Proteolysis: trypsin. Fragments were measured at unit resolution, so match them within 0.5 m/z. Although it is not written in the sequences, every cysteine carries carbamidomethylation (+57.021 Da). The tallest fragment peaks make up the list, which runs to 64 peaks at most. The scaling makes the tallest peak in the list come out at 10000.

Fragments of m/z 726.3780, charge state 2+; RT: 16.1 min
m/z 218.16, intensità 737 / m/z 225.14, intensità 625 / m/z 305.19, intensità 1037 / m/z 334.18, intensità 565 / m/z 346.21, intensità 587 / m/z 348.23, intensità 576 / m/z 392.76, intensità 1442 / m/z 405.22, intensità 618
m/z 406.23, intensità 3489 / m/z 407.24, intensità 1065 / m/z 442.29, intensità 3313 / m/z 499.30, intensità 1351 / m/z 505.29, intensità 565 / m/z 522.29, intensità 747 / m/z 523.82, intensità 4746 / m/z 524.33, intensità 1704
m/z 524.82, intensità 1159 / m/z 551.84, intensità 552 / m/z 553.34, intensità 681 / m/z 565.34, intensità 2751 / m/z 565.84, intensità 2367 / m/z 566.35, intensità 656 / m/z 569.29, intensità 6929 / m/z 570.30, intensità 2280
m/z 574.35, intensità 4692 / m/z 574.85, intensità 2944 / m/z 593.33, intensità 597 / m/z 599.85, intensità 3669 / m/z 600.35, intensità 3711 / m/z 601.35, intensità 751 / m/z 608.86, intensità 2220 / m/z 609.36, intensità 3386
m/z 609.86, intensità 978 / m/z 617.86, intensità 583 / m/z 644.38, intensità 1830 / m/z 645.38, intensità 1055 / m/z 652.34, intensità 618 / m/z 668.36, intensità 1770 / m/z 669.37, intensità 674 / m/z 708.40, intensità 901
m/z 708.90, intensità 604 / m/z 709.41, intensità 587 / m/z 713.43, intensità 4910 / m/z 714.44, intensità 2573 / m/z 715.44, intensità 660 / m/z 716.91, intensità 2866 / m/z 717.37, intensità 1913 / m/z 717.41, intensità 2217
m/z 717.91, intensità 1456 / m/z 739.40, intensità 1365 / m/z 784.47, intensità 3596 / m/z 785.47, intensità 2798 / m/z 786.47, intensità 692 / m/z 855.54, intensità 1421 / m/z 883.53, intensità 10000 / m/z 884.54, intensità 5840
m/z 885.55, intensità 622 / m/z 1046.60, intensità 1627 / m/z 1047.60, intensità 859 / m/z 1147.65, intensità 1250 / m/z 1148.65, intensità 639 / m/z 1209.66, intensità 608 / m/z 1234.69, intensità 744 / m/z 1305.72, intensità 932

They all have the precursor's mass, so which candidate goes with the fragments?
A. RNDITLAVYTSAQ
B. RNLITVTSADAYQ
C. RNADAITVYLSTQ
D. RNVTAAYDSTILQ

Candidate A. Matched b and y ions per candidate: 20 for A, 2 for B, 1 for C and 1 for D.

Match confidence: high, 99%
Labelled peaks:
- 883.53: b8
- 569.29: y5
- 884.54: b8 isotope
- 713.43: b6
- 523.82: b9^2+
- 574.35: b10^2+
- 600.35: b5
- 784.47: b7
- 406.23: y4
- 442.29: b8^2+
- 714.44: b6 isotope
- 570.30: y5 isotope
- 717.41: parent-H2O^2+
- 668.36: y6
- 1046.60: b9
- 392.76: b7^2+
- 855.54: a8
- 739.40: y7
- 499.30: b4
- 1147.65: b10
- 407.24: y4 isotope
- 305.19: y3
- 1305.72: b12
- 1047.60: b9 isotope
- 601.35: b5 isotope
- 1234.69: b11
- 218.16: y2
- 669.37: y6 isotope
- 1148.65: b10 isotope
- 617.86: b11^2+